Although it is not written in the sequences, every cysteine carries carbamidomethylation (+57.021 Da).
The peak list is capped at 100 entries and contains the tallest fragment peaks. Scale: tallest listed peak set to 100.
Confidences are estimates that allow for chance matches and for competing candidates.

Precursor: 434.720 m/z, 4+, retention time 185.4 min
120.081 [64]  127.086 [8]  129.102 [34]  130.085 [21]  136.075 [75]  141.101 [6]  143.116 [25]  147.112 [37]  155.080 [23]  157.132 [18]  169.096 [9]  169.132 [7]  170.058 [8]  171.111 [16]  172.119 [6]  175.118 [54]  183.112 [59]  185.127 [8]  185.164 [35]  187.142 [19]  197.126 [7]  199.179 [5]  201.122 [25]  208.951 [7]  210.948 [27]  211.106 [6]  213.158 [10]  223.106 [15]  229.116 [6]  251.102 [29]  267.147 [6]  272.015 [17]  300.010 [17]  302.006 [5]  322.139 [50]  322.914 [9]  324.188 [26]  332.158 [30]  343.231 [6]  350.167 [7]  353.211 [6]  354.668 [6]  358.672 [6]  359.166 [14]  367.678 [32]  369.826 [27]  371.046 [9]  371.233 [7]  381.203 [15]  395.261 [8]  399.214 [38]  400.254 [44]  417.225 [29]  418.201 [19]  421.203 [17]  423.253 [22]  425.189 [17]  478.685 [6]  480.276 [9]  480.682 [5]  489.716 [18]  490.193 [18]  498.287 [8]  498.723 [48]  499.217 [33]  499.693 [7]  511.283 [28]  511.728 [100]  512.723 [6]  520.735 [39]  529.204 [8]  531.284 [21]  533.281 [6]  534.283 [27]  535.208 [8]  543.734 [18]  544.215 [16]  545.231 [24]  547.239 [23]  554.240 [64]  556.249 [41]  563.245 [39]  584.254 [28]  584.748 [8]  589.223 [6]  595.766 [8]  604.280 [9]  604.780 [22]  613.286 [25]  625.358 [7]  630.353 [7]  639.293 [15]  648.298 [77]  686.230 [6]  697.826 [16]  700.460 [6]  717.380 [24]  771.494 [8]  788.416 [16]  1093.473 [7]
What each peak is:
147.112  y1
343.231  y3
172.119  y3²⁺
400.254  y4
625.358  y6
425.189  y8²⁺
498.723  y9²⁺
563.245  y10²⁺
648.298  y12²⁺
697.826  y13²⁺
229.116  b2
498.287  b5
129.102  y1-H2O
130.085  y1-NH3
511.283  y5-NH3
489.716  y9-H2O²⁺
554.240  y10-H2O²⁺
639.293  y12-H2O²⁺
211.106  b2-H2O
324.188  b3-H2O
423.253  b4-H2O
480.276  b5-H2O
1093.473  b10-H2O
201.122  a2
120.081  immonium F
Best hit: EVLVGIEFDAPQGPVK, carrying a calcium ion in place of two protons (+37.947 Da) at an undetermined site
Chance of being right: 90%
Precursor neutral mass: 1734.851 Da

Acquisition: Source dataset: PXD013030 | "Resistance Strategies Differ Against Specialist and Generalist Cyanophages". Digestion protease: trypsin. Spectra were acquired by HCD fragmentation; the instrument was Q Exactive.